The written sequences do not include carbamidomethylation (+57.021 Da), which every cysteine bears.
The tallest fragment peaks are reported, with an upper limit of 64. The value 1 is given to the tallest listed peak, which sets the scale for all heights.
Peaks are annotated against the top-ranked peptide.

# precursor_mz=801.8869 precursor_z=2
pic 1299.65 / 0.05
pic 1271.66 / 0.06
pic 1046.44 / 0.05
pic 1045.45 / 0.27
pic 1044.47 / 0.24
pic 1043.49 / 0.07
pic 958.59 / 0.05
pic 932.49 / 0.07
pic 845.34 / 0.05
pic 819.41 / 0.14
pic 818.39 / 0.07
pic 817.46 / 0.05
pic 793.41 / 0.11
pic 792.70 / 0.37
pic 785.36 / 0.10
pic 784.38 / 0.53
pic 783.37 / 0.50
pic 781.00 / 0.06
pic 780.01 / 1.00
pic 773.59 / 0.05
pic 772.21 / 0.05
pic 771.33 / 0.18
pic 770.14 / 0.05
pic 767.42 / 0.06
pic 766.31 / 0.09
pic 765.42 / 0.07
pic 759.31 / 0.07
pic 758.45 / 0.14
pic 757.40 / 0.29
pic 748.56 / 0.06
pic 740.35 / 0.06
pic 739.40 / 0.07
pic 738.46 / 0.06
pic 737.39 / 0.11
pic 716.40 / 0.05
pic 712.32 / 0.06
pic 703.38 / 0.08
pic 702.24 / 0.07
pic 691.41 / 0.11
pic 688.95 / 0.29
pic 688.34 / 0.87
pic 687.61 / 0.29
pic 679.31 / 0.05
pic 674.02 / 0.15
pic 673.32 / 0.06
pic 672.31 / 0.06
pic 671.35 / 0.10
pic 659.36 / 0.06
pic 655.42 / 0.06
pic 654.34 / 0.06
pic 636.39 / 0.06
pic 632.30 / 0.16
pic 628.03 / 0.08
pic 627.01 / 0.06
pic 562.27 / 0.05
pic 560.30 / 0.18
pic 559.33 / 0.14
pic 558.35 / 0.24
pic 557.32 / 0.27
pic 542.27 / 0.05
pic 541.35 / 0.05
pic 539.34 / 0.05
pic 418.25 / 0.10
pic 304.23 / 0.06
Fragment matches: 304.23 is y2 | 562.27 is y4 | 691.41 is y5 | 819.41 is y6 | 932.49 is y7 | 674.02 is y11^2 | 671.35 is b6 | 784.38 is b7 | 1299.65 is b11 | 654.34 is b6-17 | 766.31 is b7-18 | 1271.66 is a11 | 792.70 is p-18^2 | 785.36 is b7 13C
Likeliest peptide: [Delta:H(2)C(2)]-TETQNALKEEEER
Confidence in the match: leaning, 80%
Precursor neutral mass: 1601.759 Da

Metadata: Sample details: run type: standard; material: synthetic tryptic peptide pool. MS/MS on Orbitrap Fusion ETD, fragmentation by CID. The fragment scans are low resolution (about ±0.5 m/z). Sample: chemically synthesised peptides.